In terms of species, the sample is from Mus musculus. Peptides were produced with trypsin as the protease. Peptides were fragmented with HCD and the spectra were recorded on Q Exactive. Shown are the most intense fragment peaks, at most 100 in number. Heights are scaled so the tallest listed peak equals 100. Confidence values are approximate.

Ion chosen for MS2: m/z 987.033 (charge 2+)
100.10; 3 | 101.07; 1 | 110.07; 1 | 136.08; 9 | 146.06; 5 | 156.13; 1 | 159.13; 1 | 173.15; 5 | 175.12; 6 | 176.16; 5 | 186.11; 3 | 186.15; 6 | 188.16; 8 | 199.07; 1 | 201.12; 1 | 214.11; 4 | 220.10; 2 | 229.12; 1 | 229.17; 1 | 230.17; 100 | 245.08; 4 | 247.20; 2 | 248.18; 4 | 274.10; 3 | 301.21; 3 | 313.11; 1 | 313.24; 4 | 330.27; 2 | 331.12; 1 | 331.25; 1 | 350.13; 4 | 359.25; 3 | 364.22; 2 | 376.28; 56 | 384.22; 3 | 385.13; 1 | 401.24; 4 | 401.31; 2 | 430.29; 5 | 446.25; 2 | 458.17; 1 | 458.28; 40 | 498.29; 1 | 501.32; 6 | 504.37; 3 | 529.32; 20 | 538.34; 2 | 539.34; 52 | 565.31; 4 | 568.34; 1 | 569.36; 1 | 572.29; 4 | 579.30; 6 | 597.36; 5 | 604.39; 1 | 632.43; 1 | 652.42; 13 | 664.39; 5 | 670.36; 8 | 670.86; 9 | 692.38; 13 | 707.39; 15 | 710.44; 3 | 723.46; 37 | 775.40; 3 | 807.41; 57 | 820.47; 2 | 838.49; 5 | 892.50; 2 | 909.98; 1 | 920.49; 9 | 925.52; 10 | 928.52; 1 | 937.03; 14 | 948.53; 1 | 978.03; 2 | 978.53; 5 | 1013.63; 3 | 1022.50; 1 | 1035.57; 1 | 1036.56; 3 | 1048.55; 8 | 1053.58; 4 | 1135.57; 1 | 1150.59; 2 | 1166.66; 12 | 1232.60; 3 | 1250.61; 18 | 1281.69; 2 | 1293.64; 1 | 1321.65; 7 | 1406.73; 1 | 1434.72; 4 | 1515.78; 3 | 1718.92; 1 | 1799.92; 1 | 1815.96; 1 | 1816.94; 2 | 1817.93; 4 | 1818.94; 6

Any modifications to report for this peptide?
Yes, record a TMT 6/10/11-plex tag on the N-terminus, succinylation on K1 and a TMT 6/10/11-plex tag on K12.

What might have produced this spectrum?
1. (tmt)-K(succ)AYDLQSDAIYK(tmt) (confidence 0.90)

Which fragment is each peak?
mz,ion
376.28,y1
539.34,y2
652.42,y3
723.46,y4
838.49,y5
925.52,y6
1053.58,y7
1166.66,y8
1281.69,y9
1515.78,y11
458.28,b1
529.32,b2
692.38,b3
807.41,b4
920.49,b5
1048.55,b6
1250.61,b8
1321.65,b9
1434.72,b10
359.25,y1-NH3
820.47,y5-H2O
1035.57,y7-H2O
1232.60,b8-H2O
430.29,a1
501.32,a2
664.39,a3
892.50,a5
1406.73,a10
978.03,precursor-H2O^2
978.53,precursor-NH3^2
201.12,internal DL-CO
229.12,internal DL
274.10,internal SDA
313.11,internal QSD-H2O
331.12,internal QSD
350.13,internal AYD
101.07,imm Q
136.08,imm Y
230.17,cleaved tag

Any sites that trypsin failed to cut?
None.